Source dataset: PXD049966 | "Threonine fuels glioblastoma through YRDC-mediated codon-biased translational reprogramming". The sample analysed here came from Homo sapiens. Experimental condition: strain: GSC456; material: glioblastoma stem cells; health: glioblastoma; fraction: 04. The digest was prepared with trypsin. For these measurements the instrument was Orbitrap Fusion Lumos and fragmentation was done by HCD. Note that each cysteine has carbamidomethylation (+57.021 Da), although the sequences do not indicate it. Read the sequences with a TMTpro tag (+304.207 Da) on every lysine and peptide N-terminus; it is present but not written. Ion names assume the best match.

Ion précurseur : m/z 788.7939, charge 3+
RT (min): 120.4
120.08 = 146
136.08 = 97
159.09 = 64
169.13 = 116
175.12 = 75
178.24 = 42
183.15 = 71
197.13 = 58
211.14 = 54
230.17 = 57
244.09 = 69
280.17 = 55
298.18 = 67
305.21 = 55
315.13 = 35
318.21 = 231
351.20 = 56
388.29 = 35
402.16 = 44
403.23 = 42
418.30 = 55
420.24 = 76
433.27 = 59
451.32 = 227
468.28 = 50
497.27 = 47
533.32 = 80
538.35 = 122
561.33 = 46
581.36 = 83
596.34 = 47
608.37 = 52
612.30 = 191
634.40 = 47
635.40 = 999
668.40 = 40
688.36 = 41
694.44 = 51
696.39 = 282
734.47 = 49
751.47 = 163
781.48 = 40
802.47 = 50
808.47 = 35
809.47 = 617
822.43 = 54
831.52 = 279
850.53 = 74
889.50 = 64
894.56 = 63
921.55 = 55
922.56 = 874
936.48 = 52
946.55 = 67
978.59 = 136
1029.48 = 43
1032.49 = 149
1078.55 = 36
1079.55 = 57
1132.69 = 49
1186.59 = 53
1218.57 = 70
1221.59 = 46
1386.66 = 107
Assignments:
451.32,y1 +K
538.35,y2 +S
635.40,y3 +P
318.21,y3 2+
734.47,y4 +V
831.52,y5 +P
946.55,y6 +D
420.24,b1 +D
533.32,b2 +L
696.39,b3 +Y
809.47,b4 +L
922.56,b5 +I
1132.69,b7 +PL
668.40,a3
781.48,a4
894.56,a5
169.13,int PV-CO
183.15,int IP-CO
197.13,int PV
211.14,int IP
244.09,int QD
280.17,int PLS-H2O
298.18,int PLS
315.13,int AQD
402.16,int SAQD
497.27,int PLSAQ
612.30,int PLSAQD
136.08,imm Y
305.21,intact tag
Hits:
1) DLYLIPLSAQDPVPSK 99%
Mods: only the fixed ones
Monoisotopic mass: 2363.3597 Da
Intensity explained: 69%
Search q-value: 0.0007
From protein: Death-inducer obliterator 1 (DIDO1, Q9BTC0)
Organism: Homo sapiens